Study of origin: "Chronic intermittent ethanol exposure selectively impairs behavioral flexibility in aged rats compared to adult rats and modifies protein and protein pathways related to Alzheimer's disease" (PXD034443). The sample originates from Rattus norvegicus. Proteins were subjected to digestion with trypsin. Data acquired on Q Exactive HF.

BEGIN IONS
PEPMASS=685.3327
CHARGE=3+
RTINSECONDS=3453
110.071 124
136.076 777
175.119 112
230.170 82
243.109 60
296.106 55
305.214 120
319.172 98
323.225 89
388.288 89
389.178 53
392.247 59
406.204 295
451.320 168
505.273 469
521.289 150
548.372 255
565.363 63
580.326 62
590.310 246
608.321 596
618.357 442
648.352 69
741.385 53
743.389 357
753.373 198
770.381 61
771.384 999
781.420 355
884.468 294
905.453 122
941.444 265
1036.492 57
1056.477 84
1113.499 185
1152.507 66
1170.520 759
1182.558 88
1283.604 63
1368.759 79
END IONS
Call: [TMTpro]-SESYIGGDC[Carbamidomethyl]YIVSGSR [0.99]
Chemical formula: C81[13C]7H137N21[15N]2O31S
Calculated mass: 2052.9747 Da
Mass error: +0.8 ppm
Explained intensity: 82%
Cleavages seen: 14 of 15
Protein: Neurobeachin (Nbea, A0A8I6AP41)
Protein positions: 2739-2754
Stretches of unproven order: G14-S15
Assignments:
mz,ion
136.076,imm Y
175.119,y(1)
305.214,whole tag
319.172,y(3)
389.178,y(4)-NH3
392.247,b(1)
406.204,y(4)
505.273,y(5)
521.289,b(2)
580.326,a(3)
590.310,b(3)-H2O
608.321,b(3)
618.357,y(6)
743.389,a(4)
753.373,b(4)-H2O
771.384,b(4)
781.420,y(7)
884.468,b(5)
941.444,y(8)
1056.477,y(9)
1113.499,y(10)
1152.507,y(11)-H2O
1170.520,y(11)
1283.604,y(12)